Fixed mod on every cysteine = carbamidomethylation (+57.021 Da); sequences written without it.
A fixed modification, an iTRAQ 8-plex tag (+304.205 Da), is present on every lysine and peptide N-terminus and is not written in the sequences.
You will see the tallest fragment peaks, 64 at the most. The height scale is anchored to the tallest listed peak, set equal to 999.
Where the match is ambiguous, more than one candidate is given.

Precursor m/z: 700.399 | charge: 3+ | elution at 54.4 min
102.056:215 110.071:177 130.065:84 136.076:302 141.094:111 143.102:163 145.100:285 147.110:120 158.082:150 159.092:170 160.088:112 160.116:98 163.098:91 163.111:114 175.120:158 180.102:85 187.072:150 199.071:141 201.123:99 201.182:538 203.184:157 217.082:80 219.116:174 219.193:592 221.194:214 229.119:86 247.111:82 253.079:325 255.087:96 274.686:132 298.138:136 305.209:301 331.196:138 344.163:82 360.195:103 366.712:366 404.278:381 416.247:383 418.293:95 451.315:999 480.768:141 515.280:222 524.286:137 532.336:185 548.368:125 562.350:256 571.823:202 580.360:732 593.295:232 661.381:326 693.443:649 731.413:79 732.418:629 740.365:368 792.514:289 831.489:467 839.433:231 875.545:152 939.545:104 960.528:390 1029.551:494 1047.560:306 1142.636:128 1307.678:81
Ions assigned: 451.315 -> y1, 580.360 -> y2, 693.443 -> y3, 732.418 -> b4, 1029.551 -> b7-H2O, 831.489 -> b5, 960.528 -> b6, 404.278 -> b1, 661.381 -> b3, 1047.560 -> b7, 305.209 -> whole tag, 792.514 -> y4, 562.350 -> y2-H2O, 102.056 -> imm E, 532.336 -> b2, 219.116 -> int M(+15.99)V-CO, 875.545 -> y5-CH4SO, 199.071 -> int ES-H2O, 1142.636 -> b8-H2O, 939.545 -> y5, 360.195 -> int LM(+15.99)V, 201.123 -> int SL, 229.119 -> int VE, 247.111 -> int M(+15.99)V, 1307.678 -> b9, 217.082 -> int ES
Peptide: VQEAVESLM(+15.99)VLEK
Chance of being right: 0.99
Competing matches: none
Molecular formula: C78[13C]14H159N21[15N]2O29S
Calculated mass: 2098.1805 Da
Bond coverage: 12 of 12
Species: Penaeus vannamei
Neutral mass: 2098.175 Da

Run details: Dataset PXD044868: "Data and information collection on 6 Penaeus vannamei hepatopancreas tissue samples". The sample is from Penaeus vannamei. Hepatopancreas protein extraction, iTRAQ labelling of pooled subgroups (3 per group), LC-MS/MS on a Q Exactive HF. Recorded for this sample: material: hepatopancreas; treatment: white spot syndrome virus infection; time: 12 h post infection. The digest was prepared with trypsin. Mass spectrometer used: Q Exactive HF.